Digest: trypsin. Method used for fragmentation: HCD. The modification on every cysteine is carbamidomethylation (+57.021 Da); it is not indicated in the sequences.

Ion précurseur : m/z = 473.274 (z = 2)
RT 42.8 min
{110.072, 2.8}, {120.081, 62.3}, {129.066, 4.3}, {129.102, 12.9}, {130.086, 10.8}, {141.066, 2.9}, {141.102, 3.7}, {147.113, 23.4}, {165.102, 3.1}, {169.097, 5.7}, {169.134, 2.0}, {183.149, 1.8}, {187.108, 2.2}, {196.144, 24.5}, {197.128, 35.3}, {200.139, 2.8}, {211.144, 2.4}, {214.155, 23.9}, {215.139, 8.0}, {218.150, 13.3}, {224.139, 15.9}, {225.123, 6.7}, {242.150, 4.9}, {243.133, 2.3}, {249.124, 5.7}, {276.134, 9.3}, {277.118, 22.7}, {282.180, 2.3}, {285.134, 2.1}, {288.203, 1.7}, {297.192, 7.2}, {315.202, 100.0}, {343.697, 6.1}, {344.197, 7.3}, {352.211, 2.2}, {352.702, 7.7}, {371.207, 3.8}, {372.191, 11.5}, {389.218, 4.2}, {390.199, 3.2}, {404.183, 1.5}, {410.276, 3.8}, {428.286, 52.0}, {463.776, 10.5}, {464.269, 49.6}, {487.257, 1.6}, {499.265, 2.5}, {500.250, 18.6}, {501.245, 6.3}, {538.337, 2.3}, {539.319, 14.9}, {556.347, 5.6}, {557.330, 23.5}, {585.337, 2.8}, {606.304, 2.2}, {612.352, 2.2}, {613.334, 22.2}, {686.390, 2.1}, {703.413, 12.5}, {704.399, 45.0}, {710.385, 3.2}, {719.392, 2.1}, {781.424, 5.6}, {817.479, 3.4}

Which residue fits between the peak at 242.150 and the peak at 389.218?
With a residue mass of 147.068, phenylalanine (F) matches the gap of 147.068.

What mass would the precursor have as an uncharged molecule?
The m/z less the proton mass (1.00728), all multiplied by 2, is 944.533 Da.

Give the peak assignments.
y1: 147.113
y2: 218.150
y3: 315.202
y4: 428.286
y5: 557.330
y6: 704.399
y6 2+: 352.702
y7: 817.479
b2: 242.150
b3: 389.218
y1-H2O: 129.102
y1-NH3: 130.086
y2-H2O: 200.139
y3-H2O: 297.192
y4-H2O: 410.276
b2-H2O: 224.139
b2-NH3: 225.123
b3-H2O: 371.207
b3-NH3: 372.191
b4-H2O: 500.250
b5-H2O: 613.334
b6-H2O: 710.385
b7-H2O: 781.424
a2: 214.155
prec-H2O 2+: 464.269
internal PA-CO: 141.102
internal PA: 169.097
internal LP-CO: 183.149
internal LP: 211.144
internal Q(+0.98)L-CO: 215.139
internal Q(+0.98)L: 243.133
internal FQ(+0.98)-CO: 249.124
internal FQ(+0.98): 277.118
internal LPA: 282.180
internal FQ(+0.98)LP: 487.257
imm(F): 120.081

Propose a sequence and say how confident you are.
QLFQ(+0.98)LPAK (confidence 98%)

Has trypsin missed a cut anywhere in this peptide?
There are none.

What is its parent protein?
Mortality factor 4-like protein 2 (MORF4L2, Q15014), residues 145 to 152.

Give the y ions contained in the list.
y1, y2, y3, y4, y5, y6 and y7.